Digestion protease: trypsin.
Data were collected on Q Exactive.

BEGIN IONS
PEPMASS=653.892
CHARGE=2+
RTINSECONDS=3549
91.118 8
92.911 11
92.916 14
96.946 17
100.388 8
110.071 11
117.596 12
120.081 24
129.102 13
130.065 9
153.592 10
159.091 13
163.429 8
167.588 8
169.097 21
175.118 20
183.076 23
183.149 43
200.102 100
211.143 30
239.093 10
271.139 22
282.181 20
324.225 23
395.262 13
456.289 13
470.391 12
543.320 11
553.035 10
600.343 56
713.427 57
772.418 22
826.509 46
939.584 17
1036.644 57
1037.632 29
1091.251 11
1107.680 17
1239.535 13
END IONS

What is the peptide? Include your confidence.
AQAPILLGSPALR, probability 99%

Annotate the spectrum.
b2+ = 200.102 | y10+ = 1036.644 | y7+ = 713.427 | y6+ = 600.343 | y8+ = 826.509 | int PI-CO = 183.149 | int PI = 211.143 | b2-NH3+ = 183.076 | int PIL = 324.225 | b3+ = 271.139 | int AP = 169.097 | y1+ = 175.118 | int API = 282.181 | y11+ = 1107.680 | y9+ = 939.584 | int APIL = 395.262 | y4+ = 456.289 | y5+ = 543.320